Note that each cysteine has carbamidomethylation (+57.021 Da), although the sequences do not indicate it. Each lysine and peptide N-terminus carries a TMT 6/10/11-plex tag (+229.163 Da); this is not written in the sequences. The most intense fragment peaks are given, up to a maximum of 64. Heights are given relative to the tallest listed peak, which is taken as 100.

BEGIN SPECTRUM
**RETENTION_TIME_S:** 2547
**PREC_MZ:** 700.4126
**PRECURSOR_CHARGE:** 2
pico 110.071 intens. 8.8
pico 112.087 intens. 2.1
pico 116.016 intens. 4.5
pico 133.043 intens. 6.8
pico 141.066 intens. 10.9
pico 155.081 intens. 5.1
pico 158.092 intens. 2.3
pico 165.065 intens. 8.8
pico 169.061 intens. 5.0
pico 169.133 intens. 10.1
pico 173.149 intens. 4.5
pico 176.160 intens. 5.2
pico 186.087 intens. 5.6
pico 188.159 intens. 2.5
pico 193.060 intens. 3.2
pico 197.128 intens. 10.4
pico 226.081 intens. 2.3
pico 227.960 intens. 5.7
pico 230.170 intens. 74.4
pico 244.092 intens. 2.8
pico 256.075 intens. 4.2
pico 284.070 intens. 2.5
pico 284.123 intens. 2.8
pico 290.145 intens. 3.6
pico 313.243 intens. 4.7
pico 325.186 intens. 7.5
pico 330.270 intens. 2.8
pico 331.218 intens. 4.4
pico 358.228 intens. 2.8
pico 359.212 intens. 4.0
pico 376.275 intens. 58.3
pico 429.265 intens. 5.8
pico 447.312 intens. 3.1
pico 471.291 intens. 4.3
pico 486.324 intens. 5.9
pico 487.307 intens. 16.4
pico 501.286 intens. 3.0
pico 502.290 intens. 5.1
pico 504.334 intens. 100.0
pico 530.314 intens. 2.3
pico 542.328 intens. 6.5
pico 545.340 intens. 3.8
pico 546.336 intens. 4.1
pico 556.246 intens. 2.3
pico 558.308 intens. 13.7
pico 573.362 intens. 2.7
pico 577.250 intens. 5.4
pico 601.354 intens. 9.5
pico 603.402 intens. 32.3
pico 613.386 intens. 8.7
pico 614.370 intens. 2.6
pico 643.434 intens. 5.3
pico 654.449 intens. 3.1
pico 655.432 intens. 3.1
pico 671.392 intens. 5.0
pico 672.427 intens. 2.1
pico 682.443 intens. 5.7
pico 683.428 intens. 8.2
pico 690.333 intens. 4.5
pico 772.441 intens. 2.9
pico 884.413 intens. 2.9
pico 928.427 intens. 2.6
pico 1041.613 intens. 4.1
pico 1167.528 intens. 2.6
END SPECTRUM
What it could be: {"EPETAPVAK": "90%"}
Modified residues: only the fixed ones
Formula: C57[13C]8H108N12[15N]2O19
Monoisotopic mass: 1398.8124 Da
Backbone bonds with an ion: 4 of 8
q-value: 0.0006
Species: Drosophila melanogaster
Measured neutral mass: 1398.811 Da
Fragment matches: cleaved tag at 230.170, y(1) at 376.275, y(4) at 643.434, a(1) at 331.218, y(8) at 1041.613, b(1) at 359.212, y(2) at 447.312

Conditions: The material is from Drosophila melanogaster. The study asks how the Cul4-DDB1 substrate receptor BRWD3 controls H3K4 methylation in Drosophila. Anti-HA immunoprecipitates from embryos expressing BRWD3-HA and from Oregon-R control embryos (three biological replicates each) were TMT-labelled, pooled and analysed together to find BRWD3 interactors. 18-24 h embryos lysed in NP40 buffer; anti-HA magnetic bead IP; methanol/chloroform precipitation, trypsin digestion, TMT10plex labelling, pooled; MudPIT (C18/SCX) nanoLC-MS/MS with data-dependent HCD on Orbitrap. The sample: material: embryos; time: 18-24 h after egg laying; extract: anti-HA immunoprecipitation; mixed conditions: BRWD3-HA IP and Oregon-R control IP, 3 replicates each. The protease here was trypsin. Instrument and fragmentation method: Orbitrap Fusion, HCD.